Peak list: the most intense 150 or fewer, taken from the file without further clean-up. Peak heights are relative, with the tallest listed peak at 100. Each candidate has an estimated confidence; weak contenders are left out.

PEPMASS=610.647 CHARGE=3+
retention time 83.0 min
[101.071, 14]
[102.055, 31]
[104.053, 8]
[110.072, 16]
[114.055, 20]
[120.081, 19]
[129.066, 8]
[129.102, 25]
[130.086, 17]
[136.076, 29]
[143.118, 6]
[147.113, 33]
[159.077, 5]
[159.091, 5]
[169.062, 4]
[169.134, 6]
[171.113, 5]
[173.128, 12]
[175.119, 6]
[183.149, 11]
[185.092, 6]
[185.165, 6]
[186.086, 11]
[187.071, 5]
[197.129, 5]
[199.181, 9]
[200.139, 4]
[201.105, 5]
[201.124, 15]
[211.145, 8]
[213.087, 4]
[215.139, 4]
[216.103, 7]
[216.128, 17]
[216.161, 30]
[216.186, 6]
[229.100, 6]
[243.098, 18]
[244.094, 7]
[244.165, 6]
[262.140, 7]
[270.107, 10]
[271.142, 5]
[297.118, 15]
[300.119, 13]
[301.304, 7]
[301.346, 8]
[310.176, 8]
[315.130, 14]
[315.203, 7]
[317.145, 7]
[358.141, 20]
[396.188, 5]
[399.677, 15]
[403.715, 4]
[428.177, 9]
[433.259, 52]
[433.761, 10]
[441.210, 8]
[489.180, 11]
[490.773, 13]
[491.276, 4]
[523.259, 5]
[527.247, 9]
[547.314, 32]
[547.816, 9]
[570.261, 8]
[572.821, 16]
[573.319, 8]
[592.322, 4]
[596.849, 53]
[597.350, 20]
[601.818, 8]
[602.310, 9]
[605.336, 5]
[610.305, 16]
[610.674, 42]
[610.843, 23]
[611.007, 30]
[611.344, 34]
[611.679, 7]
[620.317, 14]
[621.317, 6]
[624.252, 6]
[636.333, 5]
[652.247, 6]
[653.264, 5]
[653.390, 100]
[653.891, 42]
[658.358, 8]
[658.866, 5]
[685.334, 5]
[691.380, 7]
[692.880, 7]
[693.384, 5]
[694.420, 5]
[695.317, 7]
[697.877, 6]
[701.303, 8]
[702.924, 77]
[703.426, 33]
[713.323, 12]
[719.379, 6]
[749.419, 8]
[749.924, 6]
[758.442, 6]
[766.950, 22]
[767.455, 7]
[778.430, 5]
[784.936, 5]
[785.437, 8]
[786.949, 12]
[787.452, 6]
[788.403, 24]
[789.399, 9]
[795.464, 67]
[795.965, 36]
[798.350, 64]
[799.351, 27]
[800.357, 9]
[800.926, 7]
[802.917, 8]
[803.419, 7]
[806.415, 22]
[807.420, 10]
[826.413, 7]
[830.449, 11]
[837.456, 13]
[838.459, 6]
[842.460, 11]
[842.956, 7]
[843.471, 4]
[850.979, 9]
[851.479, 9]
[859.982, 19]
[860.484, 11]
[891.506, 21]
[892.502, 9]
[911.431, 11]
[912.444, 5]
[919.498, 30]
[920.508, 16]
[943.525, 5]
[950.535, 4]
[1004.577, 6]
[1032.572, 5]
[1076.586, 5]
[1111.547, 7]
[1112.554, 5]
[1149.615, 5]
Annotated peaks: 101.071 immonium Q | 102.055 immonium E | 104.053 immonium M | 129.102 y1-H2O+ | 130.086 y1-NH3+ | 136.076 immonium Y | 147.113 y1+ | 310.176 y2+ | 358.141 PME internal | 399.677 y6++ | 403.715 b7++ | 441.210 y3+ | 489.180 PMEM internal | 570.261 y4+ | 592.322 a5+ | 602.310 b5-H2O+ | 620.317 b5+ | 621.317 b5+ iso1 | 652.247 PMEMY internal | 701.303 y5+ | 719.379 b6+ | 788.403 b7-H2O+ | 789.399 b7-H2O+ iso1 | 798.350 y6+ | 799.351 y6+ iso1 | 800.357 y6+ iso2 | 806.415 b7+ | 807.420 b7+ iso1 | 891.506 a8+ | 892.502 a8+ iso1 | 911.431 y7+ | 919.498 b8+ | 920.508 b8+ iso1 | 1032.572 b9+ | 1111.547 y9+ | 1112.554 y9+ iso1
Sequence: ARYQTVSILPMEMYK - 0.99
PTMs: none; Calculated monoisotopic mass: 1828.9216 Da; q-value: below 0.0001; Source protein: Disabled homolog 2-interacting protein (Dab2ip, Q3UHC7); Position in protein: 332-346; Taxon: Mus musculus; Order not fixed by the main ion series: A1-T5

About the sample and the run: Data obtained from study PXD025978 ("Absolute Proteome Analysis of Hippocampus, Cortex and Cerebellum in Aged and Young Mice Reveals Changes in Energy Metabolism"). Sample from Mus musculus. Experimental condition: strain: C57BL/10J; extract: SDS lysate, MED FASP LysC and trypsin digest. Proteolytic enzyme: trypsin. Instrument and fragmentation method: Q Exactive HF, HCD.